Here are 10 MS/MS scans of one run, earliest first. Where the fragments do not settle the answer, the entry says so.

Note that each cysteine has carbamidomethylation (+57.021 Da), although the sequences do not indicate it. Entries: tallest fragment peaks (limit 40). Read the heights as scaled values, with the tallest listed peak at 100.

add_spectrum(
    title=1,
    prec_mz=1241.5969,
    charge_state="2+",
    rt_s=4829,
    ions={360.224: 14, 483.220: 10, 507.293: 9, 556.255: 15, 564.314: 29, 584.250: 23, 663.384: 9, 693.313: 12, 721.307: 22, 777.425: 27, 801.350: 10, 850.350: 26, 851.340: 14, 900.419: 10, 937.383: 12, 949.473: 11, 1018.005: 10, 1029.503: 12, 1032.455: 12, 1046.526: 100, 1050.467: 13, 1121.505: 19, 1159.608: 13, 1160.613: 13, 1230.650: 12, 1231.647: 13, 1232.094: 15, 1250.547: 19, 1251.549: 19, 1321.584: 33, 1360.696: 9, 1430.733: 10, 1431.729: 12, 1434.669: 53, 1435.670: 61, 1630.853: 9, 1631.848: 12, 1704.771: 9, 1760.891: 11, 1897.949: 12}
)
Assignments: y3 = 360.224; y4 = 507.293; y5 = 564.314; y6 = 663.384; y7 = 777.425; y9 = 949.473; y10 = 1046.526; y11 = 1159.608; y12 = 1230.650; y14 = 1430.733; y16 = 1630.853; b5 = 584.250; b6 = 721.307; b7 = 850.350; b8 = 937.383; b9 = 1050.467; b10 = 1121.505; b11 = 1250.547; b12 = 1321.584; b13 = 1434.669; y10-NH3 = 1029.503; b9-H2O = 1032.455; a5 = 556.255; a6 = 693.313; p-NH3++ = 1232.094; int PGDNV = 483.220; y11 isotope = 1160.613; y12 isotope = 1231.647; b11 isotope = 1251.549; y14 isotope = 1431.729; b13 isotope = 1435.670; y16 isotope = 1631.848
Top candidate: SVEMHHESLAEALPGDNVGFNVK picked at isotope +2, very strong, 99%
Modifications: none
Bond coverage: 15 of 22
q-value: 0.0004

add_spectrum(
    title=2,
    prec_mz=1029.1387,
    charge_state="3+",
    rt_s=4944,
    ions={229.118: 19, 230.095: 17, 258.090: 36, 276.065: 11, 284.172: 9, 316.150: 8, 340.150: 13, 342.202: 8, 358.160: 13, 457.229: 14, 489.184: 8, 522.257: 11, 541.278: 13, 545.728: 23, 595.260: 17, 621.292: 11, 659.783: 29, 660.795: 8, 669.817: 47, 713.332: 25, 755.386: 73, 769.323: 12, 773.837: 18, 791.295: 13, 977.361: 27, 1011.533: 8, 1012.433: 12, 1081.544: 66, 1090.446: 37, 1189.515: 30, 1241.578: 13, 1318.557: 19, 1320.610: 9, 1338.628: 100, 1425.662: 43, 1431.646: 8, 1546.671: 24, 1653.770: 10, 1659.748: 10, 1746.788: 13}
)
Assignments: y2 = 284.172; y6 = 755.386; y9 = 1081.544; y9++ = 541.278; y10 = 1241.578; y10++ = 621.292; y11 = 1338.628; y11++ = 669.817; y12 = 1425.662; y12++ = 713.332; y14 = 1653.770; b2 = 276.065; b8 = 791.295; b10 = 977.361; b10++ = 489.184; b11 = 1090.446; b11++ = 545.728; b12 = 1189.515; b12++ = 595.260; b13 = 1318.557; b13++ = 659.783; b14 = 1431.646; b15 = 1546.671; b15++ = 773.837; b16 = 1659.748; b17 = 1746.788; y11-H2O = 1320.610; int VE = 229.118; int PC-CO = 230.095; int PC = 258.090; int DIS = 316.150; int ELD-H2O = 340.150; int EIV = 342.202; int ELD = 358.160; int VELD = 457.229
Top candidate: DCSGGKGEGEIVELDISPCPTQPCTLHK picked at isotope +1, very strong, 99%
Modifications: only the fixed ones
Bond coverage: 14 of 27
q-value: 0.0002

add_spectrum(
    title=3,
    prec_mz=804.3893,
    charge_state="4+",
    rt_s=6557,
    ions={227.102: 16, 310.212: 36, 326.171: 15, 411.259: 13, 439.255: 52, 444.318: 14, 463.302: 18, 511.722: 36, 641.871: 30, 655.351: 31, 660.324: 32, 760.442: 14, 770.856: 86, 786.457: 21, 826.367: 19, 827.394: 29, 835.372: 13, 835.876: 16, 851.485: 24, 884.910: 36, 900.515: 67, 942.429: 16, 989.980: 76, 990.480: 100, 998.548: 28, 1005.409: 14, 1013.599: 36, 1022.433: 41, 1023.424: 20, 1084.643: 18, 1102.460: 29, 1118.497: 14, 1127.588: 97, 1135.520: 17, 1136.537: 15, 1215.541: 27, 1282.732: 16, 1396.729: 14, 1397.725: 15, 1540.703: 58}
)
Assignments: y5 = 655.351; y7 = 827.394; y8 = 942.429; y9 = 1102.460; y10 = 1215.541; y13 = 1540.703; y13++ = 770.856; y14++ = 835.372; y15++ = 884.910; y17++ = 989.980; y17+++ = 660.324; b9 = 1022.433; b10 = 1135.520; y14-H2O++ = 826.367; b9-NH3 = 1005.409; b10-NH3 = 1118.497; int EP = 227.102; int LVP = 310.212; int VEP = 326.171; int PIVE = 439.255; y14++ isotope = 835.876; y17++ isotope = 990.480
Top candidate: YASICQQNGLVPIVEPEVLCDGDHTLER picked at isotope +2, strong, 90%
Modifications: only the fixed ones
Bond coverage: 11 of 27
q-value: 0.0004

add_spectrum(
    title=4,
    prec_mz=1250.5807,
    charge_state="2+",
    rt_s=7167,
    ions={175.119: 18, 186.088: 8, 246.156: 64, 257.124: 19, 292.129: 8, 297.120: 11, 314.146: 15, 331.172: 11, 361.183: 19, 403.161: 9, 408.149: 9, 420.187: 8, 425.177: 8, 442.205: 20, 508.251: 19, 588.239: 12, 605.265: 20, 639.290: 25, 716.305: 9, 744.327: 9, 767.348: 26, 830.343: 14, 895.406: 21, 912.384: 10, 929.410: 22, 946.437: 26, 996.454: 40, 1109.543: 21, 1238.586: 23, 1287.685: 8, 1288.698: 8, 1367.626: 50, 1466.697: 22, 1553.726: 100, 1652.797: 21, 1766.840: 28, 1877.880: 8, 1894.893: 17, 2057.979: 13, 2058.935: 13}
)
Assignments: y1 = 175.119; y2 = 246.156; y3 = 361.183; y4 = 508.251; y5 = 639.290; y6 = 767.348; y7 = 895.406; y8 = 996.454; y9 = 1109.543; y10 = 1238.586; y11 = 1367.626; y12 = 1466.697; y13 = 1553.726; y14 = 1652.797; y15 = 1766.840; y16 = 1894.893; y17 = 2057.979; b2 = 186.088; b3 = 314.146; b4 = 442.205; b5 = 605.265; b8 = 946.437; y16-NH3 = 1877.880; b3-NH3 = 297.120; b4-NH3 = 425.177; b5-NH3 = 588.239; b6-NH3 = 716.305; b7-NH3 = 830.343; b8-NH3 = 929.410; int QQ = 257.124; int QY = 292.129; int QQY = 420.187
Top candidate: ANQQYQNVSVEELTQQMFDAR picked at isotope +1, very strong, 99%
Modifications: none
Bond coverage: 19 of 20
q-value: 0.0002

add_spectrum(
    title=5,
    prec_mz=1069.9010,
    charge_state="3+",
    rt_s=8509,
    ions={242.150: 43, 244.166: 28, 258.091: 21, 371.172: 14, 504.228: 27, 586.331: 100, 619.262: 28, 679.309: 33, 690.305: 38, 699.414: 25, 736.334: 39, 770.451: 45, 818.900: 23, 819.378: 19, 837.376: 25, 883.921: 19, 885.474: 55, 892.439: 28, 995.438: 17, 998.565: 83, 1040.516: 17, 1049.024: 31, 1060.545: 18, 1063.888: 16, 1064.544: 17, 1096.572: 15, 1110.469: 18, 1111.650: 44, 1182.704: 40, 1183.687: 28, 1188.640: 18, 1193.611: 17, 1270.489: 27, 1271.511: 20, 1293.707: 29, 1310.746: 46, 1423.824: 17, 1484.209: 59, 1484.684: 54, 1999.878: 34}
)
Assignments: y5 = 586.331; y6 = 699.414; y7 = 770.451; y8 = 885.474; y9 = 998.565; y10 = 1111.650; y12 = 1310.746; y13 = 1423.824; y19++ = 1096.572; b14++ = 818.900; b15++ = 892.439; y12-NH3 = 1293.707; b15-NH3++ = 883.921; p-NH3+++ = 1063.888; int IQ = 242.150
Top candidate: KPVSVFQQTNYTENFIQAILDAIPAKDR picked at isotope +1, strong, 90%
Modifications: none
Bond coverage: 10 of 27
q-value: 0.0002

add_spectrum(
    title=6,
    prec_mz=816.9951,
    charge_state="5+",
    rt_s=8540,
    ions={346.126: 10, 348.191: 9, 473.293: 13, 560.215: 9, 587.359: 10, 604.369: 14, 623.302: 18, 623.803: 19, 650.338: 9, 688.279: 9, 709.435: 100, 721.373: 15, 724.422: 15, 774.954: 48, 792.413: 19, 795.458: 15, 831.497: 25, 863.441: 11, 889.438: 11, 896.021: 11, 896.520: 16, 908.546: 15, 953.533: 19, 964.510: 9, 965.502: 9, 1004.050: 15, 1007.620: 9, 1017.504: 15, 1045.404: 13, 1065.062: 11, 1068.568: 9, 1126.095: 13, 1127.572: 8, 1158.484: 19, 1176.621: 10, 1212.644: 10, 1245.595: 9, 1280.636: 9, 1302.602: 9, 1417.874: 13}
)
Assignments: y5 = 587.359; y6 = 724.422; y7 = 795.458; y8 = 908.546; y9 = 1007.620; y11++ = 604.369; y13 = 1417.874; y13++ = 709.435; y13+++ = 473.293; y14++ = 774.954; y15++ = 831.497; y16++ = 896.021; y17++ = 953.533; y18++ = 1004.050; y19++ = 1068.568; y20++ = 1126.095; y21++ = 1176.621; b5 = 560.215; b7 = 688.279; b11 = 1045.404; b12 = 1158.484; int TDE = 346.126; y16++ isotope = 896.520
Top candidate: SDEDLGAGDQGLMFGYATDETDELMPLTVVLAHGLNKR picked at isotope +2, very strong, 99%
Modifications: none
Bond coverage: 19 of 37
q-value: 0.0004

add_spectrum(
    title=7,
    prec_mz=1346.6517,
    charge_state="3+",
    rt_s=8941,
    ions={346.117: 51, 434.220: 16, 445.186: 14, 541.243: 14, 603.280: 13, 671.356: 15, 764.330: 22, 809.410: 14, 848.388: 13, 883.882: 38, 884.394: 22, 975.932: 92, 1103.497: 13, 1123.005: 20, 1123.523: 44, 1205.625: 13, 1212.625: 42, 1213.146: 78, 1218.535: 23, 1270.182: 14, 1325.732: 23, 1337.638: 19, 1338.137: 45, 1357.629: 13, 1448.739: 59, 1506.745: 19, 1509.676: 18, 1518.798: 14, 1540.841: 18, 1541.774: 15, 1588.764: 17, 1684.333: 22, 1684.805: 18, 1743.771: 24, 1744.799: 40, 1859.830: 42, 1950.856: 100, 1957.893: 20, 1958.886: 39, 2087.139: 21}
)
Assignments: y7 = 848.388; y14++ = 883.882; y16 = 1950.856; y16++ = 975.932; b3 = 346.117; b4 = 445.186; b6 = 671.356; b15 = 1518.798; b21 = 2087.139; y29-H2O++ = 1588.764; b5-NH3 = 541.243
Top candidate: CNAVLLGDIAHIAGLVAADVIPSPFDYCHVCTTTTHK picked at isotope +1, weak, 60%

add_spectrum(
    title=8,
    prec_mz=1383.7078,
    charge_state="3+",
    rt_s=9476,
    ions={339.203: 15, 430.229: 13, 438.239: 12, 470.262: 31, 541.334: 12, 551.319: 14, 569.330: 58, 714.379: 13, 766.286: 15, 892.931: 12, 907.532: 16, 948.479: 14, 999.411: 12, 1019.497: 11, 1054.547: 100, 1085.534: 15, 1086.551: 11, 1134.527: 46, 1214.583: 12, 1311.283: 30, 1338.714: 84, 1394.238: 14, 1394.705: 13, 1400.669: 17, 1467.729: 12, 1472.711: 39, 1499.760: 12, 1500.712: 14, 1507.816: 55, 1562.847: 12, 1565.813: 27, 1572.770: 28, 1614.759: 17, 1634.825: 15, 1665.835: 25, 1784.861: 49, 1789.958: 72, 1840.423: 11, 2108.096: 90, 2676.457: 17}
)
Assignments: y3 = 438.239; y4 = 551.319; y5 = 714.379; y7 = 948.479; y8 = 1085.534; y9 = 1214.583; y10 = 1400.669; y11 = 1499.760; y12 = 1614.759; y14 = 1784.861; y14++ = 892.931; y17 = 2108.096; y17++ = 1054.547; y23 = 2676.457; y23++ = 1338.714; y26++ = 1507.816; b9 = 1019.497; b10 = 1134.527; b13 = 1472.711; y24-NH3++ = 1394.238; int PLQ = 339.203; int PTTGL = 470.262; int PTTGLV = 569.330
Top candidate: LAIATCFNQDPLQPTTGLVPLLGIDVWEHAYYLQYK picked at isotope +1, moderate, 80%; else LAIATCFNQDPLQ(deam)PTTGLVPLLGIDVWEHAYYLQYK, very weak, 10%
Deamidation and a 13C precursor both add about 1 Da.

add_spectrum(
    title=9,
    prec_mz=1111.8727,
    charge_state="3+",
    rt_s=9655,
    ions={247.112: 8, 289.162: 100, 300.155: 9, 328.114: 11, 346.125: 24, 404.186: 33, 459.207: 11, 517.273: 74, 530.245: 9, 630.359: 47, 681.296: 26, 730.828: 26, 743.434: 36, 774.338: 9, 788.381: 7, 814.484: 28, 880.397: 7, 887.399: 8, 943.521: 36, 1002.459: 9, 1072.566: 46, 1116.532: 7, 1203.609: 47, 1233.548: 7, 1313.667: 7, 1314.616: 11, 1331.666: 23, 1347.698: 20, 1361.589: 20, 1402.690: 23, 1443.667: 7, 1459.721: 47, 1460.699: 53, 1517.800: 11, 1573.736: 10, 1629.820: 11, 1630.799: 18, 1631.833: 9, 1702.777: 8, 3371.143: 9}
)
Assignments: y2 = 289.162; y3 = 404.186; y4 = 517.273; y5 = 630.359; y6 = 743.434; y7 = 814.484; y8 = 943.521; y9 = 1072.566; y10 = 1203.609; y11 = 1331.666; y12 = 1402.690; y13 = 1459.721; y15 = 1629.820; b3 = 346.125; b4 = 459.207; b5 = 530.245; b12 = 1361.589; b12++ = 681.296; b13++ = 730.828; b14 = 1573.736; b15 = 1702.777; b16++ = 880.397; y11-H2O = 1313.667; y11-NH3 = 1314.616; b3-H2O = 328.114; int IAD = 300.155
Top candidate: DTEIADCKADLEVIEGLGAQMEEALILDNR picked at isotope +2, very strong, 99%
Modifications: only the fixed ones
Bond coverage: 20 of 29
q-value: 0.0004

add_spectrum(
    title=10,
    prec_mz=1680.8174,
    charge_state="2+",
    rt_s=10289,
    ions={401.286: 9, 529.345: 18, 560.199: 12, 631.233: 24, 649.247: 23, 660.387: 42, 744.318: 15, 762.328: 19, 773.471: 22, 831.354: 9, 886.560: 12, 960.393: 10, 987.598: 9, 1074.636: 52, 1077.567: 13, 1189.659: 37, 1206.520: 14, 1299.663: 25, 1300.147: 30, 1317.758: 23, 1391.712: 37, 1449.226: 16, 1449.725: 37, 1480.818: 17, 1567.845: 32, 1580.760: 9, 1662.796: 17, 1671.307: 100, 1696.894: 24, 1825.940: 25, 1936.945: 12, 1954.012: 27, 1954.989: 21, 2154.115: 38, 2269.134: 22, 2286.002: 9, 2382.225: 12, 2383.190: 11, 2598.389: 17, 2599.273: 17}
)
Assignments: y3 = 401.286; y4 = 529.345; y5 = 660.387; y6 = 773.471; y7 = 886.560; y8 = 987.598; y9 = 1074.636; y10 = 1189.659; y11 = 1317.758; y12 = 1480.818; y13 = 1567.845; y14 = 1696.894; y15 = 1825.940; y16 = 1954.012; y18 = 2154.115; y18++ = 1077.567; y19 = 2269.134; y20 = 2382.225; y22++ = 1299.663; y24++ = 1391.712; y25++ = 1449.226; b6 = 649.247; b7 = 762.328; b11 = 1206.520; b20 = 2286.002; b5-H2O = 560.199; b6-H2O = 631.233; b7-H2O = 744.318; b8-H2O = 831.354; b9-H2O = 960.393; p-H2O++ = 1671.307; y25++ isotope = 1449.725
Top candidate: EAFDDAISELDSLQEESYKDSTLIMQLLR picked at isotope +1, very strong, 99%
Modifications: none
Bond coverage: 21 of 28
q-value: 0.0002

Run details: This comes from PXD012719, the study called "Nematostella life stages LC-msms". The analysed material came from Nematostella vectensis. The digesting enzyme was trypsin. Peptides were fragmented with HCD and the spectra were recorded on Q Exactive.